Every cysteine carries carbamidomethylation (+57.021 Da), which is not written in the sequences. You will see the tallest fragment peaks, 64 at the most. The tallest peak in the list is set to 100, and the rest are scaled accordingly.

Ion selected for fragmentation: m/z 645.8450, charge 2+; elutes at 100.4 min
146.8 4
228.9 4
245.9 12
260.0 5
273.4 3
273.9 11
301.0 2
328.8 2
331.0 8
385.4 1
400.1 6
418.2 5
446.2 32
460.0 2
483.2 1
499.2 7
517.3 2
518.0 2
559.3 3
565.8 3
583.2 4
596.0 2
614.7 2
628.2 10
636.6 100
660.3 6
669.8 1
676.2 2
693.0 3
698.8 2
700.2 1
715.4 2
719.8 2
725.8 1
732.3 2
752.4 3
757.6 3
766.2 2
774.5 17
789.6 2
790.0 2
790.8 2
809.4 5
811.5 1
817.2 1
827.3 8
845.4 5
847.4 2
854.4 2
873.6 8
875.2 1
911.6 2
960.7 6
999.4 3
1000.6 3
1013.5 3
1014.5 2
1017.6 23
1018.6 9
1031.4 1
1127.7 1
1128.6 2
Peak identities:
- parent-18(2+), 636.6
- y3, 446.2
- y9, 1017.6
- y6, 774.5
- a2, 245.9
- b2, 273.9
- y9 13C, 1018.6
- b8-18, 827.3
- b3, 331.0
- y7, 873.6
- b5-18, 499.2
- b4-18, 400.1
- y5, 660.3
- y8, 960.7
- b8, 845.4
- b4, 418.2
- y2, 260.0
- y4, 559.3
- b9-18, 1013.5
- y10(2+), 565.8
- y9-18, 999.4
- b9, 1031.4
Possible sequences:
1. CLGSVNTIWIK (confident, 99%)
Modified residues: only the fixed ones; Elemental formula: C58H95N15O16S; Precursor mass error: -3.7 ppm; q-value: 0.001; Measured neutral mass: 1289.675 Da; Order taken from the database: I10-K11

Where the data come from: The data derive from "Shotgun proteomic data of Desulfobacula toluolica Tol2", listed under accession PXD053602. Origin (species): Desulfobacula toluolica Tol2. Experimental condition: strain: Tol2; material: cells. Protein digestion was performed with trypsin. Which instrument? Bruker Daltonics amaZon series. Low-resolution MS/MS; allow 0.5 m/z on fragment masses.